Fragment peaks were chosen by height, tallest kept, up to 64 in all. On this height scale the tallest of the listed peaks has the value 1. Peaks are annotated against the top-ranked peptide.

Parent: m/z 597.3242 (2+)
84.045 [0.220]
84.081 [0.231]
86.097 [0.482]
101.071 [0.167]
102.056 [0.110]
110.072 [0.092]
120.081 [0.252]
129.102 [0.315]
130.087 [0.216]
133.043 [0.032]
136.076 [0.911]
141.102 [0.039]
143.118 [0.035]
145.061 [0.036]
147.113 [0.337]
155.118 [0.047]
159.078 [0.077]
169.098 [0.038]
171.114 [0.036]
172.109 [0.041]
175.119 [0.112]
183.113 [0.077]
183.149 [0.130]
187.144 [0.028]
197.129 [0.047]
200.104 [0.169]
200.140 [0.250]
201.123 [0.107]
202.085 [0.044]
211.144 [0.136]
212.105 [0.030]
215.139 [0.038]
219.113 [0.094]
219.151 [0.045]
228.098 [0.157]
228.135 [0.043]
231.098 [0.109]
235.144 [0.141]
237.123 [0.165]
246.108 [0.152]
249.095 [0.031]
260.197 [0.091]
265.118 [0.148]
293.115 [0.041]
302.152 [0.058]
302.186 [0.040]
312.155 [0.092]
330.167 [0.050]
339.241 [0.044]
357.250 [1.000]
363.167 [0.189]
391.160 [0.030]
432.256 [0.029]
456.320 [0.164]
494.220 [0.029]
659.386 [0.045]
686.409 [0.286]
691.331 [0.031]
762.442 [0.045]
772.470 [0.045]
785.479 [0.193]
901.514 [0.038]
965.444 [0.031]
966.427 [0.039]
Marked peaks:
| m/z | ion |
|---|---|
| 147.113 | y1 |
| 260.197 | y2 |
| 357.250 | y3 |
| 456.320 | y4 |
| 686.409 | y6 |
| 785.479 | y7 |
| 145.061 | b2 |
| 246.108 | b3 |
| 129.102 | y1-H2O |
| 130.087 | y1-NH3 |
| 339.241 | y3-H2O |
| 228.098 | b3-H2O |
| 391.160 | b4-H2O |
| 159.078 | GT internal |
| 183.113 | VT-H2O internal |
| 183.149 | PL-CO internal |
| 197.129 | VP internal |
| 201.123 | VT internal |
| 211.144 | PL internal |
| 231.098 | TE internal |
| 237.123 | TY-CO internal |
| 265.118 | TY internal |
| 312.155 | VTE-H2O internal |
| 330.167 | VTE internal |
| 84.045 | imm E-H2O |
| 84.081 | imm K-NH3 |
| 86.097 | imm L/I |
| 102.056 | imm E |
| 136.076 | imm Y |
Likeliest peptide: SGTYVTEVPLK, probability 0.99
PTMs: none; Chemical formula: C54H88N12O18; Mass error: -0.1 ppm; Intensity explained: 71%; Bonds covered: 8 of 10; Precursor neutral mass: 1192.634 Da; Termini: one end was not made by the enzyme

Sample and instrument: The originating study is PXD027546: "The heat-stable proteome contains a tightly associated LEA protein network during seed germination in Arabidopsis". Species of origin: Arabidopsis thaliana. The peptides come from proteins digested with trypsin. Fragmentation was carried out by HCD, with Q Exactive HF as the instrument.